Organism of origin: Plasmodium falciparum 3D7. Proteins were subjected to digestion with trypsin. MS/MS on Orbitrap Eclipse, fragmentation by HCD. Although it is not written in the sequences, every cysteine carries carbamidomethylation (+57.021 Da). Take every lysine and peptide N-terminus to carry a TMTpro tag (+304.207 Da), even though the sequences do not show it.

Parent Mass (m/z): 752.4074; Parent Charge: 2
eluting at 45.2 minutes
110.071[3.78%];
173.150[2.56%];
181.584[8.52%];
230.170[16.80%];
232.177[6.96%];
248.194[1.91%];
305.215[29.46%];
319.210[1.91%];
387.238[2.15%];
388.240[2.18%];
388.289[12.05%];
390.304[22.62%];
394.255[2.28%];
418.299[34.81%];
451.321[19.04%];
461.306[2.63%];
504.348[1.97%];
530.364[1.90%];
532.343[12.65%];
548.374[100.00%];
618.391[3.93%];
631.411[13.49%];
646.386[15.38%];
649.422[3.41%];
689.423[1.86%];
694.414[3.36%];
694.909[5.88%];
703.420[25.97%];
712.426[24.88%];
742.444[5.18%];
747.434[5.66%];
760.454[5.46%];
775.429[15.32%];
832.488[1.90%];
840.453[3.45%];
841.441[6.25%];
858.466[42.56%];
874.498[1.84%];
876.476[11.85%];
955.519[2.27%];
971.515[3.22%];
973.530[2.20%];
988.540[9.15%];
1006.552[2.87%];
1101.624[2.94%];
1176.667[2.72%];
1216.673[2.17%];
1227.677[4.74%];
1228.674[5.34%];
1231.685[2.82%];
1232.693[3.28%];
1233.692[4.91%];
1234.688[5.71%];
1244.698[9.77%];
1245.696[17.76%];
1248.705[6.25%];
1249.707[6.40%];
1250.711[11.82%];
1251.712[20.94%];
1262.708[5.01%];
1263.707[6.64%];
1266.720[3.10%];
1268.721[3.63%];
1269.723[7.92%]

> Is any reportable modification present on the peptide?
Yep: phosphorylation on T5.

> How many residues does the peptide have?
It has 7 residues.

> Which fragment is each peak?
451.32 (y(1)), 548.37 (y(2)), 418.30 (b(1)), 532.34 (b(2)), 646.39 (b(3)), 775.43 (b(4)), 530.36 (y(2)-H2O), 631.41 (y(3)-H3PO4), 760.45 (y(4)-H3PO4), 874.50 (y(5)-H3PO4), 988.54 (y(6)-H3PO4), 858.47 (b(5)-H3PO4), 955.52 (b(6)-H3PO4), 390.30 (a(1)), 504.35 (a(2)), 618.39 (a(3)), 747.43 (a(4)), 703.42 (p-H3PO4²⁺), 305.22 (whole tag)

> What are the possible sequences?
INNET[Phospho]PK (confidence 99%)

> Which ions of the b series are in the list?
b1, b2, b3 and b4.

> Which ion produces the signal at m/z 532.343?
For m/z 532.343, the assignment is b(2): the first 2 residues (IN), charge 1+.

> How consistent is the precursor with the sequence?
Against the calculated m/z of 752.4068, the error is +0.8 ppm.

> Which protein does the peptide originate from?
NE-rich protein (PF3D7_0723800, Q8IBL5), residues 431 to 437.